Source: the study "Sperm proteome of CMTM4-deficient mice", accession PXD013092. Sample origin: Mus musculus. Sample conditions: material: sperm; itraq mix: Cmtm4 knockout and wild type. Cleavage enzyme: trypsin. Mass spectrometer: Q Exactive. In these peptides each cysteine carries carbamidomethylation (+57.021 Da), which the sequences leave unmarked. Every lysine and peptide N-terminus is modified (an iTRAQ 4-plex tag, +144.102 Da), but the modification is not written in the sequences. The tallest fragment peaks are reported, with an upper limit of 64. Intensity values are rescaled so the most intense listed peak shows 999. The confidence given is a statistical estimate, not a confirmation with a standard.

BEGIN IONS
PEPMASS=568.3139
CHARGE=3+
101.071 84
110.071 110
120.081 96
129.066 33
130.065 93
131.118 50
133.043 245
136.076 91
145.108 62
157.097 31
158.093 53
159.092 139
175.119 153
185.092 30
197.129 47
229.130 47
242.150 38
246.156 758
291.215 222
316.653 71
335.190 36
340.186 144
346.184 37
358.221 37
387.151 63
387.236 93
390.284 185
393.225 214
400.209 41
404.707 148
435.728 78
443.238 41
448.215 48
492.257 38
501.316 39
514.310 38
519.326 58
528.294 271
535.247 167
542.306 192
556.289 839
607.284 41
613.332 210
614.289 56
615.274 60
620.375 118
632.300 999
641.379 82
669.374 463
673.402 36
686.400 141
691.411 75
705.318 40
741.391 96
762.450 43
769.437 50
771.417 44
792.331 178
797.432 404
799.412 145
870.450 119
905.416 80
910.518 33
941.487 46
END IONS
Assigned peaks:
- cleaved tag, 145.11
- W immonium, 159.09
- y1, 291.22
- b2, 387.24
- y2, 390.28
- y3-18, 501.32
- y3, 519.33
- b4, 613.33
- y4, 620.38
- y5-18, 673.40
- y5, 691.41
- y6, 762.45
- a5, 771.42
- b5, 799.41
- b6, 870.45
- b7, 941.49
Leading candidate: LEPEWAAAATEVK
Reliability: high, 99%
PTMs: only the fixed ones
Monoisotopic mass: 1701.9181 Da
Share of listed intensity explained: 19%
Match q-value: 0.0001
Species: Mus musculus
Measured neutral mass: 1701.920 Da
Specificity: one end was not made by the enzyme
Order taken from the database: L1-E2, P3-E4